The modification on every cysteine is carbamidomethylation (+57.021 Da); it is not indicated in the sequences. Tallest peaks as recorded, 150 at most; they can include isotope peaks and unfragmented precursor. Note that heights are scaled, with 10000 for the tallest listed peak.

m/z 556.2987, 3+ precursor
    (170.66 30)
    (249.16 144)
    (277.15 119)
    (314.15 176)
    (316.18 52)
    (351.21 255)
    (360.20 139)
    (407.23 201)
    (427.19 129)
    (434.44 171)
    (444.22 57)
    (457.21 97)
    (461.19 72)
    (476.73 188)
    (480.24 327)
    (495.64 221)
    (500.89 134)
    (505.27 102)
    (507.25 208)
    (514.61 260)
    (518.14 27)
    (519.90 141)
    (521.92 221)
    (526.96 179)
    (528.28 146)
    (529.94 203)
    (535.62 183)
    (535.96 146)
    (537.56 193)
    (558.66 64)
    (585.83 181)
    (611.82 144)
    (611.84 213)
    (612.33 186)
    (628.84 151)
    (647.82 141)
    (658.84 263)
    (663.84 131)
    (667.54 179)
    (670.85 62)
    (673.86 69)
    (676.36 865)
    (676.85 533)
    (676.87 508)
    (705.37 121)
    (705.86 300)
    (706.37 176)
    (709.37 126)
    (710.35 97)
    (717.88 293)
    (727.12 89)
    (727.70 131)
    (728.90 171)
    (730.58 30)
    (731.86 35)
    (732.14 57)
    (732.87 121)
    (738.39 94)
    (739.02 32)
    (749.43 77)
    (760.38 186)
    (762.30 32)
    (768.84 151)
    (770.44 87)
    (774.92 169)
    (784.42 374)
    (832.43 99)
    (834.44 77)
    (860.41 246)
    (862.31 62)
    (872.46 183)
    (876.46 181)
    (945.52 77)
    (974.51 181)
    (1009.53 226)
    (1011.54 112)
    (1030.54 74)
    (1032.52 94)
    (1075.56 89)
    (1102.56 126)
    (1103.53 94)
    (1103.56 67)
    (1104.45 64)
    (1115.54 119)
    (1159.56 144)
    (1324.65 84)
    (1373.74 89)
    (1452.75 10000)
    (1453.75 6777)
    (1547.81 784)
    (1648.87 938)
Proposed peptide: TLTEGRPYGVIEGFK (likely)
Measured neutral mass: 1665.874 Da
Assigned peaks: y2-NH3 (277.15), b3 (316.18), y3 (351.21), y4 (480.24), y9++ (505.27), y11++ (611.84), b12++ (658.84), y12++ (676.36), y12++ isotope (676.87), y13-H2O++ (717.88), b7-NH3 (738.39), y7 (749.43), y14-NH3++ (774.92), y9 (1009.53), y13 (1452.75), y13 isotope (1453.75), y14-H2O (1547.81)

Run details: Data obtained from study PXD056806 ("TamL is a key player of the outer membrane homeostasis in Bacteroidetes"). Organism: Flavobacterium johnsoniae. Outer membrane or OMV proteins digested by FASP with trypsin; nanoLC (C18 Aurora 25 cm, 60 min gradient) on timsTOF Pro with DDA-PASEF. Experimental condition: medium: CYE medium. Digestion of the proteins employed trypsin. Measured on timsTOF Pro.